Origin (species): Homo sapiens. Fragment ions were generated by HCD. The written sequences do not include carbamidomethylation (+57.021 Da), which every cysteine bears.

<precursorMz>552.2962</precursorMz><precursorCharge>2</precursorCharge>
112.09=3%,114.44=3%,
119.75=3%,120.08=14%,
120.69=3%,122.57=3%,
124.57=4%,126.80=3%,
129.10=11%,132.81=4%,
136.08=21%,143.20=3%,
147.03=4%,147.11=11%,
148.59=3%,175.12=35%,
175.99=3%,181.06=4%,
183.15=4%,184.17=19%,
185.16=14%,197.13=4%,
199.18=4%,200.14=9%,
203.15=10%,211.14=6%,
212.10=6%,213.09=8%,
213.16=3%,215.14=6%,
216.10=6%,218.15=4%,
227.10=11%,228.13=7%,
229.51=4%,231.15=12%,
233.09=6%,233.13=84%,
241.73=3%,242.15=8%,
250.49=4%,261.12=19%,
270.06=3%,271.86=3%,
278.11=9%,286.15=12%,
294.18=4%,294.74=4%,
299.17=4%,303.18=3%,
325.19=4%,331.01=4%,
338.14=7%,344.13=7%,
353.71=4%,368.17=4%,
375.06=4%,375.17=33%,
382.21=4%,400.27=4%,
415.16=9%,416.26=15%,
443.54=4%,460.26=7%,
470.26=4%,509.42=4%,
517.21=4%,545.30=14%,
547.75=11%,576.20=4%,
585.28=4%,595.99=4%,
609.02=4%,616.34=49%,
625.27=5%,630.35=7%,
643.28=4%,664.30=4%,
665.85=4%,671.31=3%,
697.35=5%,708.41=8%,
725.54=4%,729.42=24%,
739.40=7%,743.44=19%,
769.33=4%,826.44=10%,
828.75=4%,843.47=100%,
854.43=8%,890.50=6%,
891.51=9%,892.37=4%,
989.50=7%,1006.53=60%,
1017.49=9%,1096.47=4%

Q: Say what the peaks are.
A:
| m/z | ion |
|---|---|
| 175.12 | y1 |
| 303.18 | y2 |
| 416.26 | y3 |
| 545.30 | y4 |
| 616.34 | y5 |
| 729.42 | y6 |
| 843.47 | y7 |
| 1006.53 | y8 |
| 261.12 | b2 |
| 375.17 | b3 |
| 286.15 | y2-NH3 |
| 826.44 | y7-NH3 |
| 989.50 | y8-NH3 |
| 233.13 | a2 |
| 200.14 | int(NL-CO) |
| 228.13 | int(NL) |
| 242.15 | int(LQ) |
| 278.11 | int(YN) |
| 299.17 | int(NLA) |
| 112.09 | Imm-R-NH3 |
| 136.08 | Imm-Y |

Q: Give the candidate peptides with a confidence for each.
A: PYNLAELQR
ID confidence: 0.99

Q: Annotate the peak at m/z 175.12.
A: It is y1 at m/z 175.12: the last residue (R), charge 1+.

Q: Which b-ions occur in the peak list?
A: b2 and b3.

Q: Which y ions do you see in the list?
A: y1, y2, y3, y4, y5, y6, y7 and y8.

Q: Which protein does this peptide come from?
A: Electrogenic aspartate/glutamate antiporter SLC25A12, mitochondrial (SLC25A12, O75746), residues 301 to 309.